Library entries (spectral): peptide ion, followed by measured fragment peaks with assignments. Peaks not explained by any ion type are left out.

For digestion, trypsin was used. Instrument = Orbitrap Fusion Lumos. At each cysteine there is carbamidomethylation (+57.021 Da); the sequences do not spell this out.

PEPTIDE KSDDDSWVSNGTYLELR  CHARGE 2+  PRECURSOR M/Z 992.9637
159.092 0.071 = imm(W)
175.119 0.152 = y1
198.124 0.055 = b2-H2O
216.135 0.052 = b2
288.202 0.282 = y2
331.161 0.109 = b3
417.247 0.075 = y3
433.119 0.069 = int SDDD
446.192 0.122 = b4
543.207 0.056 = b5-H2O
561.216 0.136 = b5
648.250 0.070 = b6
693.391 0.094 = y5
834.324 0.099 = b7
851.461 0.213 = y7
933.388 0.083 = b8
965.496 0.198 = y8
1052.532 1.000 = y9
1151.610 0.567 = y10
1337.670 0.189 = y11
1424.721 0.343 = y12
1539.740 0.078 = y13
Estimated confidence: 99%

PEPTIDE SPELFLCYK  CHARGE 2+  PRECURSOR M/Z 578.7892
102.055 0.127 = imm(E)
120.080 0.149 = imm(F)
129.102 0.084 = y1-H2O
130.086 0.058 = y1-NH3
133.043 0.087 = imm(C(cam))
136.076 0.109 = imm(Y)
147.113 0.130 = y1
157.097 0.660 = a2
167.080 0.044 = b2-H2O
185.092 0.502 = b2
199.107 0.218 = int PE-CO
215.138 0.085 = int EL-CO
227.102 0.378 = int PE
233.164 0.055 = int LF-CO
243.132 0.061 = int EL
261.159 0.104 = int LF
274.122 0.062 = int LC
292.165 0.044 = y2-H2O
310.175 0.305 = y2
314.134 0.631 = b3
340.186 0.161 = int PEL
372.191 0.059 = int ELF-H2O
374.243 0.040 = int LFL
390.201 0.068 = int ELF
399.224 0.087 = a4
421.189 0.195 = int FLC
427.217 0.115 = b4
452.196 0.036 = y3-H2O
453.179 0.037 = y3-NH3
470.206 0.688 = y3
487.253 0.048 = int PELF
583.290 0.555 = y4
669.353 0.037 = b6-H2O
730.357 0.772 = y5
843.441 1.000 = y6
954.470 0.206 = y7-H2O
972.483 0.834 = y7
1051.530 0.080 = y8-H2O
1069.536 0.624 = y8
Estimated confidence: 99%